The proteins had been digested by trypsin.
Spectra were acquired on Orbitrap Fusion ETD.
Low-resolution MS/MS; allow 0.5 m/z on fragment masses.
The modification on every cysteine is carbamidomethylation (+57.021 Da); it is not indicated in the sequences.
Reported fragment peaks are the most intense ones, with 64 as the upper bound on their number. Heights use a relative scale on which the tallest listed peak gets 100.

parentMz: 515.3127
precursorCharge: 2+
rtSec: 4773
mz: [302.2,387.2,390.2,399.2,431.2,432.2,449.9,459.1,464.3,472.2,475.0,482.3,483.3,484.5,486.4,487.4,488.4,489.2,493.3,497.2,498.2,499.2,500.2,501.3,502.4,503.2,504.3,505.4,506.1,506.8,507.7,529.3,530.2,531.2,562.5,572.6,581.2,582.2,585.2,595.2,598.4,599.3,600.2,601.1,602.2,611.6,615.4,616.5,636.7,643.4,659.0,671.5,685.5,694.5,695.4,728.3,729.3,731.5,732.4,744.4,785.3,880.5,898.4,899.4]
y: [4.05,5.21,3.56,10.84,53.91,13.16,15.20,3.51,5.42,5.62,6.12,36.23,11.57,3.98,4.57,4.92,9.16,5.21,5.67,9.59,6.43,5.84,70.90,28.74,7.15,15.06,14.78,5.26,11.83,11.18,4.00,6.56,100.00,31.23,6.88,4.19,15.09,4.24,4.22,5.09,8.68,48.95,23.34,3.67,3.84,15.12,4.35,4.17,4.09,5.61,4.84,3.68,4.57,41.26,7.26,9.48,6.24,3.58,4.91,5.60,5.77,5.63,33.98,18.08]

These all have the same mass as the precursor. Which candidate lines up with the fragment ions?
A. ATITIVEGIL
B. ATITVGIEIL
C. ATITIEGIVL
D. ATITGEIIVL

A, i.e. ATITIVEGIL.

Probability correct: 99%
Marked peaks: 302.2 y3 | 387.2 b4 | 431.2 y4 | 432.2 y4 13C | 482.3 b5-18 | 483.3 b5-18 13C | 500.2 b5 | 501.3 b5 13C | 506.1 precursor-18^2+ | 530.2 y5 | 531.2 y5 13C | 581.2 b6-18 | 582.2 b6-18 13C | 599.3 b6 | 600.2 b6 13C | 643.4 y6 | 728.3 b7 | 744.4 y7 | 785.3 b8 | 880.5 b9-18 | 898.4 b9 | 899.4 b9 13C